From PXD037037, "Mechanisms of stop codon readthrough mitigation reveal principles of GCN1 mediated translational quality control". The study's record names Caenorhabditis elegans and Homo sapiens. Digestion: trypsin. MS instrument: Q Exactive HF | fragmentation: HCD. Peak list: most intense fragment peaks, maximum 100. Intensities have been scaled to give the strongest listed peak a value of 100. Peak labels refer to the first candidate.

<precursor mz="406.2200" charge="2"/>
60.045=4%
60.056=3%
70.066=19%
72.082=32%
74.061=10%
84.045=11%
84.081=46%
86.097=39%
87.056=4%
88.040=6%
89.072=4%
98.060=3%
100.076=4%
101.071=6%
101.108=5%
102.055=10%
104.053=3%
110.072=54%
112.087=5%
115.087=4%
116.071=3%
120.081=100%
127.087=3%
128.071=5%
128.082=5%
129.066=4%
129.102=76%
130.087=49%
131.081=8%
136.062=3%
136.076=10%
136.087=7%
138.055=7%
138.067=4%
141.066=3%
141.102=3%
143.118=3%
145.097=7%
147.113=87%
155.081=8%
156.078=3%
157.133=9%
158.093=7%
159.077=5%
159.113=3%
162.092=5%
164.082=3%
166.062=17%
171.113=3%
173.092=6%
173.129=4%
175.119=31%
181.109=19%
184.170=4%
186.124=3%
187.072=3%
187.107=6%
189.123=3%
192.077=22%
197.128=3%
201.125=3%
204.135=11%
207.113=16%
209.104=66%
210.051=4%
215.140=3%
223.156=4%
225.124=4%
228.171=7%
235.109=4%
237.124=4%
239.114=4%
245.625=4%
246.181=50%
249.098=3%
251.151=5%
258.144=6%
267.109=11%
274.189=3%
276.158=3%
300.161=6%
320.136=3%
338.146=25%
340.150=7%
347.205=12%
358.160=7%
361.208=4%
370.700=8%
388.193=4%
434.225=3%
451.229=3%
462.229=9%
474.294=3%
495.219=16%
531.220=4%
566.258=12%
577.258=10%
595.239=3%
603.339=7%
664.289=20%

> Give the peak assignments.
y1 147.113; y2 246.181; y3 361.208; y4 474.294; y5 603.339; y6^2 370.700; b2 209.104; b3 338.146; b4 451.229; b5 566.258; y1-H2O 129.102; y1-NH3 130.087; y2-H2O 228.171; b3-H2O 320.136; a2 181.109; internal-ELD-H2O 340.150; internal-ELD 358.160; internal-HELD 495.219; V immonium 72.082; E-H2O immonium 84.045; K-NH3 immonium 84.081; L/I immonium 86.097; D immonium 88.040; K immonium 101.108; E immonium 102.055; H immonium 110.072

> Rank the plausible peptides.
AHELDVK (0.99)